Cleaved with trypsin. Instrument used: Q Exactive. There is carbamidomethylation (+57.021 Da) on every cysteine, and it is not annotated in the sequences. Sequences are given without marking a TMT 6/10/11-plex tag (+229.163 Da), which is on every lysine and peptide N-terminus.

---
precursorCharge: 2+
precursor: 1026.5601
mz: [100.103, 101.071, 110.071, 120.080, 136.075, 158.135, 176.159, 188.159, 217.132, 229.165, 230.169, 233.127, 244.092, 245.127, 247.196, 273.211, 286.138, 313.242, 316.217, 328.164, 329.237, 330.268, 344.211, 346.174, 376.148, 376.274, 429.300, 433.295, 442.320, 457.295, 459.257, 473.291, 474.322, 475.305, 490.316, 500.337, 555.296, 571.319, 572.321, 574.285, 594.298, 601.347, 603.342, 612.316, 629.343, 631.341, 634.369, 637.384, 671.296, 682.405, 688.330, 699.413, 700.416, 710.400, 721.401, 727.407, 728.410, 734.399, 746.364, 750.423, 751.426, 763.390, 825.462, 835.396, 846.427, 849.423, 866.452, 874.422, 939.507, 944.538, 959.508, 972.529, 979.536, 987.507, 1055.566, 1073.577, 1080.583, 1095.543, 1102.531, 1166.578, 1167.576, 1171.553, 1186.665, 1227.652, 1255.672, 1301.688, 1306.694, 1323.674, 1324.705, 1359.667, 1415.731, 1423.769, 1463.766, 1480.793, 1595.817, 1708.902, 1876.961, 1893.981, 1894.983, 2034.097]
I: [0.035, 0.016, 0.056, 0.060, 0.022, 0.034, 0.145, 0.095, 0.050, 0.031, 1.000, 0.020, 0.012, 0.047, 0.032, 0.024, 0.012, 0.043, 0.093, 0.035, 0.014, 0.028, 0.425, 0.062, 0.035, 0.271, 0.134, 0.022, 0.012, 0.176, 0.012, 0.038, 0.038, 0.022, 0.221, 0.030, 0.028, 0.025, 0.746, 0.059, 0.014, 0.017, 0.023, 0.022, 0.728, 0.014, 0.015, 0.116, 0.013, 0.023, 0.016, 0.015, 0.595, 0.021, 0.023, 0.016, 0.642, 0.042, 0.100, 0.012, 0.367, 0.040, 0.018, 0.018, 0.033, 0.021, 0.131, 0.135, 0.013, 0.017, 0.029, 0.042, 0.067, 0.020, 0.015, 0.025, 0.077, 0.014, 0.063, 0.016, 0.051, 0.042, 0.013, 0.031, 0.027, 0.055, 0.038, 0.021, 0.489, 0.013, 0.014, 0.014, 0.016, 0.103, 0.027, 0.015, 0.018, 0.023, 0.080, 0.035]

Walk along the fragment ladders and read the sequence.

Precursor (2+) at m/z 1026.5601: neutral mass 2051.106 Da.

y series, C-terminal end first, starting from the mass of water plus a proton (19.018):
y1 376.274: +357.256 = K(+229.16)
y2 490.316: +114.042 = N
y3 637.384: +147.068 = F
y4 751.426: +114.042 = N
y5 866.452: +115.026 = D
y6 979.536: +113.084 = L/I
y7 1080.583: +101.047 = T
y8 1227.652: +147.069 = F
y9 1324.705: +97.053 = P
y10 1423.769: +99.064 = V
y11 1480.793: +57.024 = G
y12 1595.817: +115.024 = D
y13 1708.902: +113.085 = L/I
Subtracting the last y ion from MH+: 343.21 = N with the terminal +229.16

b ladder as read from the N-terminus, with a proton (1.007) as the base:
b1 344.211: +343.204 = N with the terminal +229.16
b2 457.295: +113.084 = L/I
b3 572.321: +115.026 = D
b4 629.343: +57.022 = G
b5 728.410: +99.067 = V
b6 825.462: +97.052 = P
b7 972.529: +147.067 = F
b8 1073.577: +101.048 = T
b9 1186.665: +113.088 = L/I
b10 1301.688: +115.023 = D
b11 1415.731: +114.043 = N
Subtract the last b ion from the whole peptide (MH+, less water): 618.37 = a gap that this step does not resolve

matched_peptide = NLDGVPFTLDNFNK; calculated_mass = 2051.109 Da. These steps cannot tell L from I.

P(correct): 0.99
Ions assigned:
m/z 120.080: Imm-F
m/z 217.132: internal PF-CO
m/z 230.169: tag ion
m/z 245.127: internal PF
m/z 286.138: internal LDG
m/z 316.217: a1
m/z 328.164: internal PFT-H2O
m/z 344.211: b1
m/z 346.174: internal PFT
m/z 376.274: y1
m/z 429.300: a2
m/z 457.295: b2
m/z 459.257: internal PFTL
m/z 473.291: y2-NH3
m/z 490.316: y2
m/z 555.296: b3-NH3
m/z 572.321: b3
m/z 574.285: internal PFTLD
m/z 601.347: a4
m/z 612.316: b4-NH3
m/z 629.343: b4
m/z 637.384: y3
m/z 688.330: internal PFTLDN
m/z 700.416: a5
m/z 710.400: b5-H2O
m/z 728.410: b5
m/z 734.399: y4-NH3
m/z 751.426: y4
m/z 825.462: b6
m/z 849.423: y5-NH3
m/z 866.452: y5
m/z 944.538: a7
m/z 972.529: b7
m/z 979.536: y6
m/z 1055.566: b8-H2O
m/z 1073.577: b8
m/z 1080.583: y7
m/z 1186.665: b9
m/z 1227.652: y8
m/z 1301.688: b10
m/z 1306.694: y9-H2O
m/z 1324.705: y9
m/z 1415.731: b11
m/z 1423.769: y10
m/z 1463.766: y11-NH3
m/z 1480.793: y11
m/z 1595.817: y12
m/z 1708.902: y13